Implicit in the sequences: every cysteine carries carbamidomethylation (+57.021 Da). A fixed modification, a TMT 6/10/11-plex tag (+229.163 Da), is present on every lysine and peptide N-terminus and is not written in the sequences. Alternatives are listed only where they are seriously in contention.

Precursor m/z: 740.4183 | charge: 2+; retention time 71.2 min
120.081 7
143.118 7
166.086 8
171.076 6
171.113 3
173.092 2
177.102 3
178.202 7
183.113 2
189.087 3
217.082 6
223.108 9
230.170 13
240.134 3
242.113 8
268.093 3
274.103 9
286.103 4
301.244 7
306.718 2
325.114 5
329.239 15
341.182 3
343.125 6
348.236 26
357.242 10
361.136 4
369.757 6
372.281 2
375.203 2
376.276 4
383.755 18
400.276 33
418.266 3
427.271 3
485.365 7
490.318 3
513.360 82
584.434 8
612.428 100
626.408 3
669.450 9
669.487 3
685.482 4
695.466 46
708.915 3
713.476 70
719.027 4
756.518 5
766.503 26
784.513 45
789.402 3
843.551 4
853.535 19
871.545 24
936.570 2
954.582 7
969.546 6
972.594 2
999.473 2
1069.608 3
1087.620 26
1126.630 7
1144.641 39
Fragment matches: 166.086 -> y1 +F; 223.108 -> y2 +G; 329.239 -> b1 +V; 400.276 -> b2 +A; 513.360 -> b3 +L; 612.428 -> b4 +V; 713.476 -> b5 +T; 784.513 -> b6 +A; 871.545 -> b7 +S; 972.594 -> b8 +T; 1087.620 -> b9 +D; 1144.641 -> b10 +G; 375.203 -> y4-H2O; 695.466 -> b5-H2O; 766.503 -> b6-H2O; 853.535 -> b7-H2O; 954.582 -> b8-H2O; 1069.608 -> b9-H2O; 1126.630 -> b10-H2O; 301.244 -> a1; 372.281 -> a2; 485.365 -> a3; 584.434 -> a4; 685.482 -> a5; 756.518 -> a6; 843.551 -> a7; 143.118 -> internal GI-CO; 171.076 -> internal ST-H2O; 171.113 -> internal GI; 173.092 -> internal TA; 189.087 -> internal ST; 217.082 -> internal TD; 274.103 -> internal TDG; 361.136 -> internal STDG; 120.081 -> imm F; 230.170 -> tag ion
Rank 1: VALVTASTDGIGF, probability 99%
Modifications: only the fixed ones
Calculated monoisotopic mass: 1478.8183 Da
Intensity explained: 81%
Bond coverage: 12 of 12
Protein: Dehydrogenase/reductase SDR family member 4 (Dhrs4, Q99LB2)
Location: 35-47
Peptide ends: one end was not made by the enzyme

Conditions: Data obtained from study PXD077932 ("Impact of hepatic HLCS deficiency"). The sample derives from Mus musculus. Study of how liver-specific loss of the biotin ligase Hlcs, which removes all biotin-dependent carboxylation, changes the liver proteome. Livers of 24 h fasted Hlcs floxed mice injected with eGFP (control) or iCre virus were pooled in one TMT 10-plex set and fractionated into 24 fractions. Experimental condition: run type: fraction series; material: liver; genotype: Hlcs floxed; time: 24 h fasted; tmt mix: eGFP-injected control and iCre-injected Hlcs liver knockout; fraction: 8. Digest: trypsin. Instrument used: Orbitrap Fusion Lumos. Fragmentation used: HCD.